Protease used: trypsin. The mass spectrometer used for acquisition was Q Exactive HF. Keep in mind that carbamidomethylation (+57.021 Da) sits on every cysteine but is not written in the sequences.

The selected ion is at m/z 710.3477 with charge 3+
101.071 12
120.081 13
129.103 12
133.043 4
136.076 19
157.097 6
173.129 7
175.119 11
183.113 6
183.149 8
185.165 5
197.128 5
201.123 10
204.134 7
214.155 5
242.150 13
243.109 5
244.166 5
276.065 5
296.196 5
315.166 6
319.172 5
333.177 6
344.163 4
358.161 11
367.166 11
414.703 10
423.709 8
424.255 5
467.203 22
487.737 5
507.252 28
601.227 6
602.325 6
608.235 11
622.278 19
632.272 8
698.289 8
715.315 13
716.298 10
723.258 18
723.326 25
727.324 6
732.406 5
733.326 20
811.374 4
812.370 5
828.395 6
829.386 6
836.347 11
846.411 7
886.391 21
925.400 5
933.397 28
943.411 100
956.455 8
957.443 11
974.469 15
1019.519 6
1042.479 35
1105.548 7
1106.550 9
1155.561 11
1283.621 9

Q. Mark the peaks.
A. a1 = 101.071, Imm-F = 120.081, int(VG-CO) = 129.103, Imm-Y = 136.076, int(VG) = 157.097, y1 = 175.119, int(IQ-CO) = 214.155, int(IQ) = 242.150, int(NQ) = 243.109, y3 = 319.172, y5 = 507.252, y6 = 622.278, b6-H2O = 715.315, b6-NH3 = 716.298, y7 = 723.326, b6 = 733.326, b7-H2O = 828.395, b7-NH3 = 829.386, b7 = 846.411, y8 = 886.391, y9-H2O = 925.400, y9 = 943.411, b8-H2O = 956.455, b8-NH3 = 957.443, b8 = 974.469, y10 = 1042.479, y11 = 1155.561, y12 = 1283.621

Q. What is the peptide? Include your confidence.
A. QFNQNTIQIVGYTDSTGSR
Certainty: 0.99